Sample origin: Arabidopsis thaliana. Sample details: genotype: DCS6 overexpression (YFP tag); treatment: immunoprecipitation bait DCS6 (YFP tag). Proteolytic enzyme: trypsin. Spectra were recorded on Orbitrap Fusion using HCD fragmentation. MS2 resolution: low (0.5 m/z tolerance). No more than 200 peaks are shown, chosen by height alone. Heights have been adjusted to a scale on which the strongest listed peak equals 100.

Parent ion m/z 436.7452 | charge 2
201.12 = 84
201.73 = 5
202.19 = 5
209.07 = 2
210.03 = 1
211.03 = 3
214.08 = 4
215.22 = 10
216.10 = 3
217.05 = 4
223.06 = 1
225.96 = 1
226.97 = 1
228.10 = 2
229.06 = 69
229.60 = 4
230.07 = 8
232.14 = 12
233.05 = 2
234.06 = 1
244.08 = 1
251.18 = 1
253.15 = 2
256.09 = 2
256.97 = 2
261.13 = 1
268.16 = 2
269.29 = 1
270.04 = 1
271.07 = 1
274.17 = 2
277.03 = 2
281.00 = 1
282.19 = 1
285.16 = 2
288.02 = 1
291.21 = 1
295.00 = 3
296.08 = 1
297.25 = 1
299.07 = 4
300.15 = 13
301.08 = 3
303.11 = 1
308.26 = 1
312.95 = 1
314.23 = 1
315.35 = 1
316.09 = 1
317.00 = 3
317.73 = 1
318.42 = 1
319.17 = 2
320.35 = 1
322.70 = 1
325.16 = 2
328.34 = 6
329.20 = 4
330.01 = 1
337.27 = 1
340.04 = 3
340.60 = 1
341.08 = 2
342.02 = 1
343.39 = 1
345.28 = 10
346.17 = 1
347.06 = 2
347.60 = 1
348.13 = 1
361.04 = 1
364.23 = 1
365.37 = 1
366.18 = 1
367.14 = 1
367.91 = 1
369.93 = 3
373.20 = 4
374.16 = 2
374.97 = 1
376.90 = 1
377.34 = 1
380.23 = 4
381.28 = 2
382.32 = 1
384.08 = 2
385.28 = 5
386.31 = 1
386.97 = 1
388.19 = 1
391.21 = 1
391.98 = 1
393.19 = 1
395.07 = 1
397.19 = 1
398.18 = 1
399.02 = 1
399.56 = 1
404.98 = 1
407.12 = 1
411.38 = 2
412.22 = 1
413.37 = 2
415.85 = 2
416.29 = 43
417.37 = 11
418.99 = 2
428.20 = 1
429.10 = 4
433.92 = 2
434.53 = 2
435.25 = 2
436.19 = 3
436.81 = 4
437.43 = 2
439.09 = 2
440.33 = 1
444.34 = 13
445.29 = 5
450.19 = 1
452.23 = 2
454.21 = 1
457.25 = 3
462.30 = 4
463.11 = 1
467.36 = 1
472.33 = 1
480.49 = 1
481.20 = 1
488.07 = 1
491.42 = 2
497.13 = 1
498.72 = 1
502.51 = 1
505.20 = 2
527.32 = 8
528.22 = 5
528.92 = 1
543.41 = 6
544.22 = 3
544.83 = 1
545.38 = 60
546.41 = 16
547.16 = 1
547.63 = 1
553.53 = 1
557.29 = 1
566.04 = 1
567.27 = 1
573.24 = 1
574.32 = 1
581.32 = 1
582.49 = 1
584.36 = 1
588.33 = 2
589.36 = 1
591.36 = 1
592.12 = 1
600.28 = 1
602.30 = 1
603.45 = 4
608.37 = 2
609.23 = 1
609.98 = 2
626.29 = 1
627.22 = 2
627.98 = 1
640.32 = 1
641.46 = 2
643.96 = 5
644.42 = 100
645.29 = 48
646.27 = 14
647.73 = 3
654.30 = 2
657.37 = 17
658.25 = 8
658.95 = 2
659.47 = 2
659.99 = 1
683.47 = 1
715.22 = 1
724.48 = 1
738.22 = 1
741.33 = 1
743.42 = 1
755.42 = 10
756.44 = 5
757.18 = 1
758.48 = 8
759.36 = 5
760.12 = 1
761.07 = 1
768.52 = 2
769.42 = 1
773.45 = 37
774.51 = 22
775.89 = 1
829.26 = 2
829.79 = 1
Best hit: VEVEAIGR - confident, 99%
Elemental formula: C37H65N11O13 | Mass error: -0.6 ppm | Neutral mass: 871.476 Da | Residues whose order the peaks leave open: G7-R8
Fragment annotation: 201.12 (a2), 215.22 (y2-NH3), 229.06 (b2), 232.14 (y2), 300.15 (a3), 345.28 (y3), 416.29 (y4), 417.37 (y4 isotope), 457.25 (b4), 527.32 (y5-H2O), 545.38 (y5), 546.41 (y5 isotope), 644.42 (y6), 645.29 (y6 isotope), 755.42 (y7-H2O), 773.45 (y7), 774.51 (y7 isotope)